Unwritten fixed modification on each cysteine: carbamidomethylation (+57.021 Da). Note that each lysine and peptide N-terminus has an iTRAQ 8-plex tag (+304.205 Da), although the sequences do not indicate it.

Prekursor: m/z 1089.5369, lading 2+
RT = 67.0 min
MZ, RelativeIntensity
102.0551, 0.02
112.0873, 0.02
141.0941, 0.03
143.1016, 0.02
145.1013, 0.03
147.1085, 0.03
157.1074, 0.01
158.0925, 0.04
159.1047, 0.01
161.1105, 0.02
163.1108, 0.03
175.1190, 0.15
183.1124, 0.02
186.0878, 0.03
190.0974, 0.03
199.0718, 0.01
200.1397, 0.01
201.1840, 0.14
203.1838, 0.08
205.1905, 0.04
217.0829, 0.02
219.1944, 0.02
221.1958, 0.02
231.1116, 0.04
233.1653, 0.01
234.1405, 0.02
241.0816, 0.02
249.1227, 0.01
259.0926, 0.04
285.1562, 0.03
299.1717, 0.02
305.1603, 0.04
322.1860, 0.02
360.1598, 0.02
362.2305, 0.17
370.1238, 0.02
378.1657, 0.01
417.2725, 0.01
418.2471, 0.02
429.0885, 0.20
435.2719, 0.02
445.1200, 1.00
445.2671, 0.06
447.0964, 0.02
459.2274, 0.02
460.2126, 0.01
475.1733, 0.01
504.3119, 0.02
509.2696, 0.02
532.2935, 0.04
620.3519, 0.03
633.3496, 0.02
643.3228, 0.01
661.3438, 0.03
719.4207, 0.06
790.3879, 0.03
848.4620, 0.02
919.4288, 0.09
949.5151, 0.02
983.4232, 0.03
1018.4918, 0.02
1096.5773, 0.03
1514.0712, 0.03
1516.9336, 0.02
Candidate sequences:
1) GM(+15.99)SEEEVFTEVANLFR | high, 99%
Precursor mass error: -1.1 ppm | Bonds covered: 11 of 15 | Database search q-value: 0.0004 | Order not fixed by the main ion series: S3-E6, A12-N13
Ions assigned:
ion	m/z
y1+	175.1190
y2+	322.1860
y3+	435.2719
y5+	620.3519
y6+	719.4207
y7+	848.4620
y8+	949.5151
y9+	1096.5773
b1+	362.2305
b2+	509.2696
b6+	983.4232
y1-H2O+	157.1074
y1-NH3+	158.0925
y2-NH3+	305.1603
y3-NH3+	418.2471
y4-NH3+	532.2935
b2-CH4SO+	445.2671
b4-CH4SO+	661.3438
b5-CH4SO+	790.3879
b6-CH4SO+	919.4288
b7-CH4SO+	1018.4918
int(VAN)	285.1562
int(ANL)	299.1717
int(FTE-H2O)	360.1598
int(FTE)	378.1657
int(SEEE)	475.1733
immonium E	102.0551
immonium R-NH3	112.0873

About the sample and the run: Sample species: Rattus rattus. Digested with trypsin. Mass spectrometer LTQ Orbitrap Velos, fragmentation HCD.